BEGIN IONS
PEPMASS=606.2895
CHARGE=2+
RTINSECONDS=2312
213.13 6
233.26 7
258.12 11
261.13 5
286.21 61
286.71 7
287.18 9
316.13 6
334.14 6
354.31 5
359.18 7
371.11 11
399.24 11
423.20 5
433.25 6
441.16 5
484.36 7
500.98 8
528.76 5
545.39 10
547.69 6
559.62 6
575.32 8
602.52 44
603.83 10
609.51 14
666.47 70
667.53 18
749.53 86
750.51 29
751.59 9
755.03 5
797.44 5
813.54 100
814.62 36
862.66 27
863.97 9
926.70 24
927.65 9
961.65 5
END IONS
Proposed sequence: GEVIFGGETM(+15.99)R
ID confidence: 99%
Close rivals: none close
Modifications: oxidation on M10; Elemental formula: C51H82N14O18S; Mass error: -0.6 ppm; Share of listed intensity explained: 54%; Protein match: Photosystem II CP43 reaction center protein (psbC, P56778); Taxon: Arabidopsis thaliana; Observed mass: 1210.564 Da
Matched peaks:
258.12,a3
286.21,b3
399.24,b4
423.20,y3
609.51,y5
666.47,y6
667.53,y6 M+1
813.54,y7
814.62,y7 M+1
862.66,a9
926.70,y8
927.65,y8 M+1

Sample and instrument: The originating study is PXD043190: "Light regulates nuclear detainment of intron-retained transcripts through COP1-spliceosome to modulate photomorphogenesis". Material from Arabidopsis thaliana was analysed. Sample conditions: genotype: DCS4 overexpression (Flag tag); treatment: immunoprecipitation bait DCS4 (Flag tag). Protein digestion was performed with trypsin. Recorded with HCD fragmentation (instrument: Orbitrap Fusion). Expect fragment mass errors of up to 0.5 m/z.